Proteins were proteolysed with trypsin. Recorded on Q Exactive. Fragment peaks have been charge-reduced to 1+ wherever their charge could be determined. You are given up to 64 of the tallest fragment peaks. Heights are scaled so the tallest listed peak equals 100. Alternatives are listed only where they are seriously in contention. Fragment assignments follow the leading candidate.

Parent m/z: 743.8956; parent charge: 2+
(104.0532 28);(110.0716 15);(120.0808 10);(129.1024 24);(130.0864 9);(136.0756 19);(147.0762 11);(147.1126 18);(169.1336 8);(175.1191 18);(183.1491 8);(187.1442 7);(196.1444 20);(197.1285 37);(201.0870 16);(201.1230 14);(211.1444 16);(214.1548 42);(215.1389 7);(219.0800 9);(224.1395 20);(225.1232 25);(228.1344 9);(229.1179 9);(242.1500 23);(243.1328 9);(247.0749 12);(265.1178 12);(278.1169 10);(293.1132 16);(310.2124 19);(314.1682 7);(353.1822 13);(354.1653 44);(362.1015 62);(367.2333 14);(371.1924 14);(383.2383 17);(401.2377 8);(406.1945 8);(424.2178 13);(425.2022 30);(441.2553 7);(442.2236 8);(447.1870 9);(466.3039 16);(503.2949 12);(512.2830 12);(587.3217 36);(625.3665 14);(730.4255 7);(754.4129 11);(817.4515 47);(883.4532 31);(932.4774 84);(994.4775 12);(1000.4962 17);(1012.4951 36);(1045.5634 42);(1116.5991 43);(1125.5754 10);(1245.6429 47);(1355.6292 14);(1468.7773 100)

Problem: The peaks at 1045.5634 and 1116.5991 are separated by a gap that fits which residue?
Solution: Delta = 71.0357; match: alanine (A) (residue mass 71.0371).

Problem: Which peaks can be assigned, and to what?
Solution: 175.12 (y(1) +R); 503.29 (y(4) +NTL); 730.43 (y(6) +NL); 817.45 (y(7) +S); 932.48 (y(8) +D); 1045.56 (y(9) +L); 1116.60 (y(10) +A); 1245.64 (y(11) +E); 242.15 (b(2) +QL); 371.19 (b(3) +E); 224.14 (b(2)-H2O); 225.12 (b(2)-NH3); 353.18 (b(3)-H2O); 354.17 (b(3)-NH3); 424.22 (b(4)-H2O); 425.20 (b(4)-NH3); 214.15 (a(2)); 314.17 (int(LEA))

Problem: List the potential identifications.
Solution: QLEALDSNLNTLR, 99%

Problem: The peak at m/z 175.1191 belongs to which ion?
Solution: It is y(1) at m/z 175.1191: the last residue (R), charge 1+.

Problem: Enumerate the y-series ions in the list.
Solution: y1, y4, y6, y7, y8, y9, y10 and y11.

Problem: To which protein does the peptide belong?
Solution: SSD domain-containing protein (NEMVEDRAFT_v1g99833, A7S0G1), residues 55 to 67.